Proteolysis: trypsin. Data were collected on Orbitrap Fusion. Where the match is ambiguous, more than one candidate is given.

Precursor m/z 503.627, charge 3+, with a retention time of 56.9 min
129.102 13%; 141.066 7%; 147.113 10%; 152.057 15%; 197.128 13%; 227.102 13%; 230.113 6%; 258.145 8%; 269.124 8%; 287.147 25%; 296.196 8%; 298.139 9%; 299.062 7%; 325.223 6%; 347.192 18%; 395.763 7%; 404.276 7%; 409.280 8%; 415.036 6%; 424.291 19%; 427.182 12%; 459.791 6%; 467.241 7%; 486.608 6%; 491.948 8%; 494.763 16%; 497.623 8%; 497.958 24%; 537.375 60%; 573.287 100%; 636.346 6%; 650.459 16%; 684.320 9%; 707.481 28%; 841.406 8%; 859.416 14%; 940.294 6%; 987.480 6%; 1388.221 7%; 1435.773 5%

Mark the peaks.
y1 147.113
y3 347.192
y5 573.287
y5 2+ 287.147
y8 859.416
b3 325.223
b4 424.291
b5 537.375
b6 650.459
b7 707.481
y1-H2O 129.102
y2-H2O 258.145
y6-NH3 684.320
y8-H2O 841.406
b8-H2O 2+ 395.763
b9-H2O 2+ 459.791
parent-H2O 3+ 497.623
internal PV 197.128
internal PE 227.102
internal TQ 230.113
internal PVV 296.196
internal PEA 298.139
internal PVVL 409.280
internal PEAE 427.182

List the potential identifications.
KPVVLLGTQPEAEK
Match confidence: 99%

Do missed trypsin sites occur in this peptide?
Count: 0.

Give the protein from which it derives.
Molybdenum cofactor carrier protein (MCP, Q8RV61), residues 124 to 137.